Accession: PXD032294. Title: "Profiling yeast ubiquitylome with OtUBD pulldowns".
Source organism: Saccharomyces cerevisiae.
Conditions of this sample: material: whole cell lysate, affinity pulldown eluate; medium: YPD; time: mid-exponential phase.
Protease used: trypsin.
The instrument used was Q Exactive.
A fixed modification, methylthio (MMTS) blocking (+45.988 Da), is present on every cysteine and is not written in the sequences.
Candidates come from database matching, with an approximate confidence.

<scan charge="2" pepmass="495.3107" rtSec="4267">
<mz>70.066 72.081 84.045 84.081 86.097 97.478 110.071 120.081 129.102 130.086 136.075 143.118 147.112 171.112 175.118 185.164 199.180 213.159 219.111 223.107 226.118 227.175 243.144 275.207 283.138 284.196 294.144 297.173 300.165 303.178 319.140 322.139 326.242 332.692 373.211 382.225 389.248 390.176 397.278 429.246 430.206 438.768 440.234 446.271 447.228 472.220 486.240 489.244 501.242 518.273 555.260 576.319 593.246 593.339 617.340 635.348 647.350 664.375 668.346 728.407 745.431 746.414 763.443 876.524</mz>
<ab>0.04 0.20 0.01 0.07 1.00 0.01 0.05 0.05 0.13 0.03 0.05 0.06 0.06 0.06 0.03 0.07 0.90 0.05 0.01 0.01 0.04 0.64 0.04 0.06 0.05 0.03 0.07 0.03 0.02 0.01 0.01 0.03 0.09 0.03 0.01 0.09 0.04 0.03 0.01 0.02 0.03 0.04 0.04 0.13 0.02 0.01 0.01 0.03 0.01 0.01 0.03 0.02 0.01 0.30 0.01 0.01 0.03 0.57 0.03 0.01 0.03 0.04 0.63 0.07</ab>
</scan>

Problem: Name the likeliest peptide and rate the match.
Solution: LLVAFGNKK
Chance of being right: 0.99

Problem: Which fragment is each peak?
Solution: 72.08 [immonium V], 84.08 [immonium K-17], 86.10 [immonium L/I], 120.08 [immonium F], 129.10 [y1-18], 130.09 [y1-17], 143.12 [internal VA-28], 147.11 [y1], 171.11 [internal VA], 185.16 [internal LV-28], 199.18 [a2], 213.16 [internal LV], 219.11 [internal AF], 227.18 [b2], 243.14 [internal NK], 275.21 [y2], 284.20 [internal LVA], 297.17 [y5^2], 300.17 [internal GNK], 319.14 [internal FGN], 326.24 [b3], 332.69 [y6^2], 382.23 [y7^2], 389.25 [y3], 390.18 [internal AFGN], 397.28 [b4], 429.25 [y4-17], 438.77 [y8^2], 446.27 [y4], 593.34 [y5], 647.35 [y6-17], 664.38 [y6], 746.41 [y7-17], 763.44 [y7], 876.52 [y8]

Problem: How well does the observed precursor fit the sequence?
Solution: The calculated m/z comes out at 495.3108, for an error of -0.1 ppm.

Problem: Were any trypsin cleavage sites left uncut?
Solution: 1 altogether: after K8.